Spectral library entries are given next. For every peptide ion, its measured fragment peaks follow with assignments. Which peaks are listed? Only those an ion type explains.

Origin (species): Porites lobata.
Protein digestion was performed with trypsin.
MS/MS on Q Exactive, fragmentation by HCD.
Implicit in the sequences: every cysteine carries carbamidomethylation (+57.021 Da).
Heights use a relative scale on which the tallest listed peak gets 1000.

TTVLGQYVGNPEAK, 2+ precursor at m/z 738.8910
[129.102,168] <y1-H2O>
[130.086,172] <y1-NH3>
[136.076,228] <immonium Y>
[147.113,118] <y1>
[157.097,127] <int. VG>
[175.108,180] <a2>
[185.092,627] <b2-H2O>
[186.087,120] <int. GQ>
[203.102,317] <b2>
[218.150,133] <y2>
[284.160,1000] <b3-H2O>
[302.171,300] <b3>
[444.245,417] <y4>
[615.309,317] <y6>
[714.377,223] <y7>
[877.440,391] <y8>
[1062.521,534] <y10>
[1175.606,246] <y11>
Chance of being right: 99%